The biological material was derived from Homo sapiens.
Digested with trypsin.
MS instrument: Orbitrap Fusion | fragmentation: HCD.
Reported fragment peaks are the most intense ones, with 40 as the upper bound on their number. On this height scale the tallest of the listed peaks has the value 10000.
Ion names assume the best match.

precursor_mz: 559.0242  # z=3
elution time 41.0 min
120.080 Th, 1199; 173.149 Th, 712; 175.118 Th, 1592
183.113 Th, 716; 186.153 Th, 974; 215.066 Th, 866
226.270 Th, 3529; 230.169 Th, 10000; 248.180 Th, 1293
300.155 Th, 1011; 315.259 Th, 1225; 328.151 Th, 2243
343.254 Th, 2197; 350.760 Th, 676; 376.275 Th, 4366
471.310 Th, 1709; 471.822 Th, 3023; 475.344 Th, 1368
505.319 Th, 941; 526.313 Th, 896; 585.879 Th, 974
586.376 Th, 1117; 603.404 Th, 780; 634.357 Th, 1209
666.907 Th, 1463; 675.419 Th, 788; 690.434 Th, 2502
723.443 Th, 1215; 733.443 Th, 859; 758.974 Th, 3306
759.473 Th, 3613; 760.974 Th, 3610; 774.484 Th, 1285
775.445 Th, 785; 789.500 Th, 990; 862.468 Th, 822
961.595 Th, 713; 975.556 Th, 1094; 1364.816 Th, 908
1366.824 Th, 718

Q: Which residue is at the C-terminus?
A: Lysine, K.

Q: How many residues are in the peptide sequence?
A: 8 residues in total.

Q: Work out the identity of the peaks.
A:
- 376.275: y1
- 505.319: y2
- 634.357: y3
- 862.468: y5
- 975.556: y6
- 666.907: y7^2
- 343.254: b1
- 350.760: b2^2
- 471.822: b4^2
- 585.879: b6^2
- 315.259: a1
- 230.169: whole tag
- 586.376: b6^2 isotope

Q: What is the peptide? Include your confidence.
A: {"[+229.1629]-LK[+229.1629]LEVEEK[+229.1629]": 0.99}

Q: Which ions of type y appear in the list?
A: y1, y2, y3, y5, y6 and y7.

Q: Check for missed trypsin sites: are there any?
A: 1, after K2.